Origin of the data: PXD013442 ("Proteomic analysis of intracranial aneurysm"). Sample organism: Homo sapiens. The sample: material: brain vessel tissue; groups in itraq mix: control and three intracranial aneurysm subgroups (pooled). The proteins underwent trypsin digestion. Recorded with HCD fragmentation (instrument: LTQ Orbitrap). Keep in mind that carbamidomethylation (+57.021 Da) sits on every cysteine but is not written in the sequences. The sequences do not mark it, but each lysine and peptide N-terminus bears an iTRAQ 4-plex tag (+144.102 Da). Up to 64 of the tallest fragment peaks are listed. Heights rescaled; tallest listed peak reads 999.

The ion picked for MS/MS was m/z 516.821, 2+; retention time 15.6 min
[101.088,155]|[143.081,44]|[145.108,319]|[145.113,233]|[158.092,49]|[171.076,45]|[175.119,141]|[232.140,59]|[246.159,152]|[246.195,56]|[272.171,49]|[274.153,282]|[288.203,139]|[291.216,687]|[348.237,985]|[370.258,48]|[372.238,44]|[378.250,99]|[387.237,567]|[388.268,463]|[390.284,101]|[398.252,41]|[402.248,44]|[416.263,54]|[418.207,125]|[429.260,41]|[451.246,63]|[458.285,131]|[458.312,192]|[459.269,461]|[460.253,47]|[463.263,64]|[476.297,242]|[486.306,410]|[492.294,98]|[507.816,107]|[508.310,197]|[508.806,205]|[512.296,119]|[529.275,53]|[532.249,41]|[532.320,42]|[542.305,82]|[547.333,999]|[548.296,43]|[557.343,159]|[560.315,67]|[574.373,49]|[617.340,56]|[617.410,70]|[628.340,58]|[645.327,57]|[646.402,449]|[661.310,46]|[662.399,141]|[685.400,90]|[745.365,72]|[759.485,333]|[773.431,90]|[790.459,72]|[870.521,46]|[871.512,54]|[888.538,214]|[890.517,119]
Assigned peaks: a1 246.159, b1 274.153, y1 291.216, y2 348.237, b2 387.237, y3-H2O 458.285, a3 458.312, y3-NH3 459.269, y3 476.297, b3 486.306, precursor-H2O²⁺ 507.816, precursor-NH3²⁺ 508.310, y4 547.333, b4 557.343, y5 646.402, b5 685.400, y6 759.485
Putative peptide: ELVAQGK (0.98)
Molecular formula: C40[13C]6H81N11[15N]2O13
Share of listed intensity explained: 59%
Backbone bonds with an ion: 6 of 6
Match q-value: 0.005